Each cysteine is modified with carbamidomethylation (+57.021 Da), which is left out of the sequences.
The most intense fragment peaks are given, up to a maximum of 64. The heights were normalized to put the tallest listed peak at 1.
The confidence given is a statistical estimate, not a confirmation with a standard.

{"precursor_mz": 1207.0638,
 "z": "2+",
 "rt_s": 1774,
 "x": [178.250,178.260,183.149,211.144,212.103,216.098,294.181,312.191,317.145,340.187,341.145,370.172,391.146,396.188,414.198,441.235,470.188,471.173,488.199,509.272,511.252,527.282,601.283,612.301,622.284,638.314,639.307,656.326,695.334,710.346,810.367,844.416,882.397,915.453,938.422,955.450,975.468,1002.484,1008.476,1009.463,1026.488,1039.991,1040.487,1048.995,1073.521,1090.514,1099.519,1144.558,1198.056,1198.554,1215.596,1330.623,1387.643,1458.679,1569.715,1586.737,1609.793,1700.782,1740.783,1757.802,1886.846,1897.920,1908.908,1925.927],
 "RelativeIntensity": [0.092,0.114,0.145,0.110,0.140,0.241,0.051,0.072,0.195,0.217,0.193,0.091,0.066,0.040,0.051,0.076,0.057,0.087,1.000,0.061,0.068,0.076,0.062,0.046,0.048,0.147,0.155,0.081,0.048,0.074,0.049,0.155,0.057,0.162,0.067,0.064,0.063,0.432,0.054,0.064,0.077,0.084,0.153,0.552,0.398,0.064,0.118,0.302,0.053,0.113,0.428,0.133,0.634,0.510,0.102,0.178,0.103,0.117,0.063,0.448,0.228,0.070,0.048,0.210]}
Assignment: TNTPIEGNQAGDAAASARSLPNEE
Confidence in the match: 99%
Modified residues: none | Chemical formula: C97H157N31O41 | Precursor mass error: -0.9 ppm | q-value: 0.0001 | From protein: Protein SON (SON, P18583) | Protein positions: 37-60 | Protein's organism: Homo sapiens | Precursor neutral mass: 2412.113 Da
Matched peaks: 183.15 [internal PI-CO] | 211.14 [internal PI] | 212.10 [internal PN] | 216.10 [b2] | 294.18 [internal TPI-H2O] | 312.19 [internal TPI] | 317.15 [b3] | 340.19 [internal PIE] | 341.15 [internal PNE] | 391.15 [y3] | 396.19 [b4-H2O] | 414.20 [b4] | 441.24 [internal TPIE] | 470.19 [y4-H2O] | 471.17 [y4-NH3] | 488.20 [y4] | 509.27 [b5-H2O] | 511.25 [internal PIEGN] | 527.28 [b5] | 601.28 [y5] | 638.31 [b6-H2O] | 639.31 [internal PIEGNQ] | 656.33 [b6] | 695.33 [b7-H2O] | 810.37 [b8-NH3] | 844.42 [y7] | 915.45 [y8] | 938.42 [b9-NH3] | 955.45 [b9] | 1002.48 [y9] | 1008.48 [b10-H2O] | 1009.46 [b10-NH3] | 1026.49 [b10] | 1039.99 [y21-H2O++] | 1040.49 [y21-NH3++] | 1049.00 [y21++] | 1073.52 [y10] | 1090.51 [y22-H2O++] | 1099.52 [y22++] | 1144.56 [y11] | 1198.06 [prec-H2O++] | 1198.55 [prec-H2O++ iso1] | 1215.60 [y12] | 1330.62 [y13] | 1387.64 [y14] | 1458.68 [y15] | 1569.72 [b17] | 1586.74 [y16] | 1700.78 [y17] | 1740.78 [y18-NH3] | 1757.80 [y18] | 1886.85 [y19] | 1908.91 [b20-NH3] | 1925.93 [b20]

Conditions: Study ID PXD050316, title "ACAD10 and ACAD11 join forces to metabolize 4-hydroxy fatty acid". Derived from Homo sapiens. Sample details: material: cell lysate affinity pull-down; extract: anti-HA pull-down. Digestion enzyme: Glu-C. MS/MS on Orbitrap Fusion Lumos, fragmentation by HCD.